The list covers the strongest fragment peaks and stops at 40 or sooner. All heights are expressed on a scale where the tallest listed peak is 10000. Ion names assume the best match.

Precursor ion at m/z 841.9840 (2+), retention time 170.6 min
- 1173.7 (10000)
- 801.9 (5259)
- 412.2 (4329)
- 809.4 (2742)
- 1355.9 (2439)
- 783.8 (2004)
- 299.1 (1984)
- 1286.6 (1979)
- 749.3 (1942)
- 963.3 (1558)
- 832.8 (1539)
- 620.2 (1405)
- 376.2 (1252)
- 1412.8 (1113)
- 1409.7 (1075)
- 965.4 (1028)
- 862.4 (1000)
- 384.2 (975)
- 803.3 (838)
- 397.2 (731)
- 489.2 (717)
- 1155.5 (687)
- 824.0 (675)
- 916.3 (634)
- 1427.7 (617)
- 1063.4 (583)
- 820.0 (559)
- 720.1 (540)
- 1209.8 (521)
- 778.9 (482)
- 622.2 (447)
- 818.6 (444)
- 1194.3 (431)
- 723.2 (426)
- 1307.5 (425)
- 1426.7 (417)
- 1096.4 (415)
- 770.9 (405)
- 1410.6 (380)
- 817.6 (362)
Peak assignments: 376.2 (y1) | 489.2 (y2) | 620.2 (y3) | 749.3 (y4) | 862.4 (y5) | 963.3 (y6) | 1173.7 (y8) | 1286.6 (y9) | 397.2 (b1) | 1063.4 (b7) | 1307.5 (b9) | 1155.5 (y8-H2O) | 412.2 (b2-H3PO4) | 622.2 (b4-H3PO4) | 723.2 (b5-H3PO4) | 803.3 (b5-H2O) | 916.3 (b6-H2O) | 965.4 (b7-H3PO4) | 1096.4 (b8-H3PO4) | 1209.8 (b9-H3PO4) | 832.8 (precursor-H2O++)
Best match: [TMT6plex]-S[Phospho]LPITIEMLK[TMT6plex] [99%]
Modifications: a TMT 6/10/11-plex tag on the N-terminus, phosphorylation on S1 and a TMT 6/10/11-plex tag on K10
Monoisotopic mass: 1681.9495 Da
Explained intensity: 59%
From protein: Phosphatase and actin regulator 4 (Phactr4, Q501J7)
Taxon: Mus musculus
Observed mass: 1681.953 Da
Residues whose order the peaks leave open: P3-I4

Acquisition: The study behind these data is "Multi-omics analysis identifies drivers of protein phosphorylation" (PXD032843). The analysed material came from Mus musculus. The sample: strain: Collaborative Cross strains (mixed in multiplex); material: liver; treatment: fasted 6 hours; extract: Fe-NTA phosphopeptide enrichment; multiplexed samples: male and female mice of 58 Collaborative Cross strains plus pooled reference. Digestion of the proteins employed trypsin. Peptide fragmentation: CID. Expect fragment mass errors of up to 0.5 m/z.